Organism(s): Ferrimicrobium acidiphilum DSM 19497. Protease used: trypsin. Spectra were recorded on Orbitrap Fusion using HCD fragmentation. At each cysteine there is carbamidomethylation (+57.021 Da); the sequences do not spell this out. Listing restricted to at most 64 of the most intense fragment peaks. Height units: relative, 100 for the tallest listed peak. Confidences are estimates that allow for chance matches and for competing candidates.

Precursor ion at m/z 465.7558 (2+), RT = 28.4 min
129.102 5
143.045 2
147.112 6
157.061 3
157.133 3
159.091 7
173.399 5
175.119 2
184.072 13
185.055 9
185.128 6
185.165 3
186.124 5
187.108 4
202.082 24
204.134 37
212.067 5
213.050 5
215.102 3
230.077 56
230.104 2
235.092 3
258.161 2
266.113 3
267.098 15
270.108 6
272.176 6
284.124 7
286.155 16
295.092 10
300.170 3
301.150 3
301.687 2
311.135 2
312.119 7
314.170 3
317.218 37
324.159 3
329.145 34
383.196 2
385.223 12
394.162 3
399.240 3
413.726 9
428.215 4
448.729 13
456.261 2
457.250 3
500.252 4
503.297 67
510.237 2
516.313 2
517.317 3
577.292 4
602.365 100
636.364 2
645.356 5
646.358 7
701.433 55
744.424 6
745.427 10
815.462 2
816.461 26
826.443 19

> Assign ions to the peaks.
  147.112 y1
  204.134 y2
  317.218 y3
  503.297 y4
  602.365 y5
  301.687 y5^2
  701.433 y6
  816.461 y7
  230.077 b2
  329.145 b3
  428.215 b4
  129.102 y1-18
  186.124 y2-18
  187.108 y2-17
  212.067 b2-18
  213.050 b2-17
  311.135 b3-18
  312.119 b3-17
  202.082 a2
  301.150 a3
  215.102 int(DV)
  258.161 int(VW-28)
  272.176 int(WI-28)
  286.155 int(VW)
  300.170 int(WI)
  314.170 int(DVV)
  385.223 int(VVW)
  399.240 int(VWI)
  456.261 int(VWIG)
  500.252 int(DVVW)
  159.091 imm. W

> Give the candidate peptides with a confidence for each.
NDVVWIGK
Certainty: almost certain, 99%

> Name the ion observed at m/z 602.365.
For m/z 602.365, the assignment is y5: the last 5 residues (VWIGK), charge 1+.